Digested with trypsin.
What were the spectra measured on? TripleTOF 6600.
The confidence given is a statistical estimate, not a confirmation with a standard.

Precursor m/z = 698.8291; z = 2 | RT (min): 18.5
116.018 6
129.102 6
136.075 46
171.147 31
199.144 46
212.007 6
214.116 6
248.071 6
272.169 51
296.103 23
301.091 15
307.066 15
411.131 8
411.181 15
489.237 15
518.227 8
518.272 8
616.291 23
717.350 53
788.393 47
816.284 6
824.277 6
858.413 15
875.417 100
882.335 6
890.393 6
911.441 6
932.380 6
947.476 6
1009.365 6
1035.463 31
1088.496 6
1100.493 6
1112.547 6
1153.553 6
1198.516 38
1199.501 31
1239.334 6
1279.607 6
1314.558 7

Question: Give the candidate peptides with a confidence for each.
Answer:
1. VVYC(+57.02)SATGASEPR | 99%

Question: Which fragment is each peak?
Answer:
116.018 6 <n/a>
129.102 6 <n/a>
136.075 46 <imm Y>
171.147 31 <a2>
199.144 46 <b2>
212.007 6 <n/a>
214.116 6 <n/a>
248.071 6 <internal-C(+57.02)S>
272.169 51 <y2>
296.103 23 <n/a>
301.091 15 <n/a>
307.066 15 <n/a>
411.131 8 <internal-YC(+57.02)S>
411.181 15 <n/a>
489.237 15 <n/a>
518.227 8 <y10++>
518.272 8 <n/a>
616.291 23 <n/a>
717.350 53 <y7>
788.393 47 <y8>
816.284 6 <n/a>
824.277 6 <n/a>
858.413 15 <n/a>
875.417 100 <y9>
882.335 6 <n/a>
890.393 6 <n/a>
911.441 6 <n/a>
932.380 6 <n/a>
947.476 6 <n/a>
1009.365 6 <n/a>
1035.463 31 <y10>
1088.496 6 <n/a>
1100.493 6 <n/a>
1112.547 6 <n/a>
1153.553 6 <n/a>
1198.516 38 <y11>
1199.501 31 <n/a>
1239.334 6 <n/a>
1279.607 6 <n/a>
1314.558 7 <n/a>

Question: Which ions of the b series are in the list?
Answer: b2.

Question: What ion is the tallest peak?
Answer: Identity of m/z 875.417: y9 - the last 9 residues (SATGASEPR), charge 1+.

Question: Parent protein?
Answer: Protein FORGETTER 1-like isoform X1 (LOC101509353, A0A1S2YU73), residues 391 to 403; it is shared, with other genes numbering 1.